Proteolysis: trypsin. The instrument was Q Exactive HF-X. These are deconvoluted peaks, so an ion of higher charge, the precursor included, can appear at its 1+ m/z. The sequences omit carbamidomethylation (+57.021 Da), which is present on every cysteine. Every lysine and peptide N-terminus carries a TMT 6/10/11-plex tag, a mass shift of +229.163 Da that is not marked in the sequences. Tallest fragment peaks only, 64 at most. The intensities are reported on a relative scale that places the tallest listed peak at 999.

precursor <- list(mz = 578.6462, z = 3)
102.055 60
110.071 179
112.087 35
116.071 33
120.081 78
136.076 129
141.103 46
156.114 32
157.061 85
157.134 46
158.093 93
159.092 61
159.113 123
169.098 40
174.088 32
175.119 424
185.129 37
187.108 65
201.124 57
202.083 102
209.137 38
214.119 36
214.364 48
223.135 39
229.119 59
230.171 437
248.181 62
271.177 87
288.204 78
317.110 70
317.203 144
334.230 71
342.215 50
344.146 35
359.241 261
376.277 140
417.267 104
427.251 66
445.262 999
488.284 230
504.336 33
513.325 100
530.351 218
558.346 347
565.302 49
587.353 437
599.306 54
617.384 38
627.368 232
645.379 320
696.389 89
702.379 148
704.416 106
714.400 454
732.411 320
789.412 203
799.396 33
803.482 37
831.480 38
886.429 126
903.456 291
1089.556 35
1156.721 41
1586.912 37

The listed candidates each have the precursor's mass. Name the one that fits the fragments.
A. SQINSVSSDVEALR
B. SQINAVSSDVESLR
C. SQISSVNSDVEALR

Answer: C
Totals of matched b and y ions: 10 for A, 5 for B and 15 for C.

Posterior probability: 99%
Interpreted peaks: 102.055 = imm. E, 112.087 = imm. R-NH3, 157.134 = AL-CO internal, 158.093 = y1-NH3+, 159.113 = SV-CO internal, 169.098 = SV-H2O internal, 174.088 = NS-CO internal, 175.119 = y1+, 185.129 = AL internal, 187.108 = SV internal, 201.124 = IS internal, 202.083 = NS internal, 214.119 = VN internal, 229.119 = VE internal, 230.171 = tag ion, 271.177 = y2-NH3+, 288.204 = y2+, 317.110 = NSD internal, 317.203 = b1+, 342.215 = y3-NH3+, 344.146 = DVE internal, 359.241 = y3+, 417.267 = a2+, 427.251 = b2-H2O+, 445.262 = b2+, 488.284 = y4+, 530.351 = a3+, 558.346 = b3+, 587.353 = y5+, 617.384 = a4+, 627.368 = b4-H2O+, 645.379 = b4+, 702.379 = y6+, 704.416 = a5+, 714.400 = b5-H2O+, 732.411 = b5+, 789.412 = y7+, 803.482 = a6+, 831.480 = b6+, 886.429 = y8-NH3+, 903.456 = y8+, 1089.556 = y10+